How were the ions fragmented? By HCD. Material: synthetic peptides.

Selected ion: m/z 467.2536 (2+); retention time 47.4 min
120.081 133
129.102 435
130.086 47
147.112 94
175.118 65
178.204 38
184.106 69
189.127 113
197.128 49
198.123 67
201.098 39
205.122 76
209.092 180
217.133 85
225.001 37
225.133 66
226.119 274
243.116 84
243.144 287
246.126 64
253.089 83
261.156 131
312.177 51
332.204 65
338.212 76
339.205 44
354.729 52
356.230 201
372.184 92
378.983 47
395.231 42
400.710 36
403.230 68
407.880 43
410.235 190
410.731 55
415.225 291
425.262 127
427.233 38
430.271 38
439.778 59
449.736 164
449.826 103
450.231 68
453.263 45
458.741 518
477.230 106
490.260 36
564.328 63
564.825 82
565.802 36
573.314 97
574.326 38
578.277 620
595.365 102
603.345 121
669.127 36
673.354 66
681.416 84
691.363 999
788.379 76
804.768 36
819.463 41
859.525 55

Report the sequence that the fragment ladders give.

Precursor m/z 467.2536 at 2+ works out to 932.493 Da neutral mass.

For the y series, read from the C-terminus and start from water plus a proton (19.018):
y1 147.112: +128.094 = K
y? 261.156: +114.044 = a mass that would fit N, or G + G
y? 477.230: +216.074 = a gap consistent with D + T, or E + S
y? 578.277: +101.047 = T
y? 691.363: +113.086 = L/I
y? 819.463: +128.100 = K
Between the last y ion and the whole peptide (MH+): 114.04 = N

b-ion ladder, read starting at the N-terminus, from a single proton (1.007):
b2 243.144: +242.137 = a gap consistent with E + L/I, or K + N
b3 356.230: +113.086 = L/I
b? 673.354: +317.124 = a gap consistent with M + W
The last b ion falls 242.14 short of MH+ minus water, which corresponds to a gap consistent with E + L/I, or K + N

Reading, N- to C-terminus: NKLT{216.074}{114.044}K (unresolved stretches are given as masses). L is written for L/I.

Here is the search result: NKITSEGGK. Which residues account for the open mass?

Gap 216.074 -> SE (216.075)
Gap 114.044 -> GG (114.043)
The whole peptide comes to 932.493 Da, against 932.493 measured.

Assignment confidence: confident
Fragment ions:
y1 +K	147.11
y3 +GG	261.16
y5 +SE	477.23
y6 +T	578.28
y7 +I	691.36
y8 +K	819.46
y8^2+	410.24
b2 +NK	243.14
b3 +I	356.23
b6 +TSE	673.35
y1-H2O	129.10
y1-NH3	130.09
y4-H2O	372.18
b2-H2O	225.13
b2-NH3	226.12
b3-H2O	338.21
b3-NH3	339.21
prec-NH3^2+	458.74